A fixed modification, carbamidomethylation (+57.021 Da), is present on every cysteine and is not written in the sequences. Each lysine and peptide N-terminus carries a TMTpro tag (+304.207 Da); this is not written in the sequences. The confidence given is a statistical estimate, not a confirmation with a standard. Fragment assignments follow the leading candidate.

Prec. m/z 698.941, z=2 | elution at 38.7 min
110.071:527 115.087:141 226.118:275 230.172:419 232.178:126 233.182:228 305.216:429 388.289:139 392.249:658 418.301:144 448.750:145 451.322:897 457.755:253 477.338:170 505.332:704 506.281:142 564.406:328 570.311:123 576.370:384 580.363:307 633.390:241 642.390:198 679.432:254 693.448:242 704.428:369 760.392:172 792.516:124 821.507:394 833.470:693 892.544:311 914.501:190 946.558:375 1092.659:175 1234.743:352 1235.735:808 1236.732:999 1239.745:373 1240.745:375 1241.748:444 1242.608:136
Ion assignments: 451.322 = y1, 564.406 = y2, 693.448 = y3, 821.507 = y5, 892.544 = y6, 392.249 = b1, 505.332 = b2, 576.370 = b3, 633.390 = b4, 704.428 = b5, 833.470 = b6, 946.558 = b7, 477.338 = a2, 305.216 = cleaved tag
Candidate peptides:
#1 SLAGAELK	highly likely, 90%
Modified residues: only the fixed ones | Molecular formula: C50[13C]14H111N11[15N]4O18 | Calculated monoisotopic mass: 1395.8583 Da | Intensity explained: 45% | Protein: Sulfhydryl oxidase 2 (QSOX2, Q6ZRP7) | Location: 344-351

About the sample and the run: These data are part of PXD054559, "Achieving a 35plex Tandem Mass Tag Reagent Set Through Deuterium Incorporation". The biological material was derived from Homo sapiens. Sample conditions: material: cells. Protease for the digest: trypsin. Fragmentation = HCD.